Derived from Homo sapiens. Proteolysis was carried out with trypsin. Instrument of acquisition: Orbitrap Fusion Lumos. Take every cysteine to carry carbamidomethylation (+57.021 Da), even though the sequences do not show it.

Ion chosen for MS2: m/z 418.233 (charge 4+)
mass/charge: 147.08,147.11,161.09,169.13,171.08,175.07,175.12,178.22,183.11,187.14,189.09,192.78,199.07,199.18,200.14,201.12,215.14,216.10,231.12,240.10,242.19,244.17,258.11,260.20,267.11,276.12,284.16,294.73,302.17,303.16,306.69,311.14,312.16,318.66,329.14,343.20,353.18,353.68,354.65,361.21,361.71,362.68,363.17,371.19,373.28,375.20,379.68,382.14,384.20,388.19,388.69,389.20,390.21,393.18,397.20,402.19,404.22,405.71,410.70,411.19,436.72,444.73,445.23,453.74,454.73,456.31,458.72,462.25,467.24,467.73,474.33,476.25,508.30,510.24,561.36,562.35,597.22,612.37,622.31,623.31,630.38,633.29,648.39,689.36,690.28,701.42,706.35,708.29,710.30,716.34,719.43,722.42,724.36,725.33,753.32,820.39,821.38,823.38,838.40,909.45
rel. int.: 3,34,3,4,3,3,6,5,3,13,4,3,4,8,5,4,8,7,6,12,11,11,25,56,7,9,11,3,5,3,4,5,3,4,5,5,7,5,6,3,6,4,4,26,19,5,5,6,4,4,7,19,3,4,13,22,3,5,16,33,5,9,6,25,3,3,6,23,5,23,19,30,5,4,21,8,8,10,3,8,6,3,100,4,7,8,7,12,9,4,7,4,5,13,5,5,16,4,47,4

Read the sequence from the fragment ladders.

The 4+ precursor ion, m/z 418.233, has neutral mass 1668.903 Da.

y ions: C-terminus first, starting mass water plus a proton (19.018):
y1 147.11: +128.09 = K
y2 260.20: +113.09 = L/I
y3 373.28: +113.08 = L/I
y4 474.33: +101.05 = T
y5 561.36: +87.03 = S
y6 648.39: +87.03 = S
y7 719.43: +71.04 = A
End of the y ladder to MH+: 950.48 = an unresolved gap

The b ladder begins at 1.007 (a proton) and is read from the N-terminus:
b2 242.19: +241.18 = perhaps K + L/I (order unknown)
b ion 623.31: +381.12 = an unresolved gap
b ion 724.36: +101.05 = T
b ion 838.40: +114.04 = N

The complement of y 719.43 lies 113.09 from b 838.40: L/I

Sequence with mass gaps: (241.18 Da)(381.12 Da)TNLASSTLLK. Each L may be isoleucine.

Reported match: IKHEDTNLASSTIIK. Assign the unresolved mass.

IK accounts for the 241.18 gap (calc. 241.179).
HED accounts for the 381.12 gap (calc. 381.128).
Whole peptide: calculated 1668.905 Da, measured 1668.903.

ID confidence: high
Peak annotations: y6 at 648.39, y2 at 260.20, b7 at 838.40, y1 at 147.11, b7-NH3++ at 411.19, b8++ at 476.25, int. SST-H2O at 258.11, b8-NH3++ at 467.73, y5 at 561.36, y3 at 373.28, y4 at 474.33, b7-H2O++ at 410.70, b7-NH3 at 821.38, y3++ at 187.14, int. STI-H2O at 284.16, b2 at 242.19, int. SST at 276.12, b5 at 623.31, y7-H2O at 701.42, int. TI at 215.14, y7 at 719.43, b6-H2O at 706.35, int. TN at 216.10, int. HE at 267.11, int. HED at 382.14, y6-H2O at 630.38, int. STI at 302.17, b6 at 724.36, b6-H2O++ at 353.68, b8-H2O++ at 467.24, b7-H2O at 820.39, b6++ at 362.68, int. ST at 189.09, y4-H2O at 456.31, b5++ at 312.16, int. ST-H2O at 171.08, int. SS-CO at 147.08, int. ST-CO at 161.09, int. SS at 175.07